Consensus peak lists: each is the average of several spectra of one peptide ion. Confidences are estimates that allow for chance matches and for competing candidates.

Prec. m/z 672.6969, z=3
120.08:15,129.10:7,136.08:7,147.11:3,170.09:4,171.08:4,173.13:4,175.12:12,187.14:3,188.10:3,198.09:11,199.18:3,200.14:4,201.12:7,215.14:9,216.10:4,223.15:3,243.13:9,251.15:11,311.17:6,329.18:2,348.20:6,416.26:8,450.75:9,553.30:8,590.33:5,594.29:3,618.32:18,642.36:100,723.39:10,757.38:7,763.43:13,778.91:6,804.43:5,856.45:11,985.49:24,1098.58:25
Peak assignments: 175.12 -> y1, 416.26 -> y3, 642.36 -> y5, 757.38 -> y6, 856.45 -> y7, 985.49 -> y8, 1098.58 -> y9, 618.32 -> y10++, 723.39 -> y12++, 216.10 -> b2, 329.18 -> b3, 778.91 -> y13-H2O++, 198.09 -> b2-H2O, 311.17 -> b3-H2O, 553.30 -> b5-H2O, 763.43 -> b7-H2O, 450.75 -> b8-H2O++, 188.10 -> a2, 173.13 -> internal-SL-CO, 201.12 -> internal-SL, 215.14 -> internal-LE-CO, 223.15 -> internal-LH-CO, 243.13 -> internal-LE, 251.15 -> internal-LH, 348.20 -> internal-PLH, 590.33 -> internal-PLHLE
Top candidate: QSLLEPLHLEVDPEIQR [very strong, 99%]
PTMs: none
Monoisotopic mass: 2015.0688 Da
Explained intensity: 85%
Bond coverage: 11 of 16
From protein: Keratin, type II cytoskeletal 1b (KRT77, Q7Z794)
Protein positions: 143-159
Residues the ladder does not order: Q1-S2, L4-E5, P6-L7, P13-E14, I15-Q16

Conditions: This sample is of Homo sapiens origin. Fragmentation technique: HCD.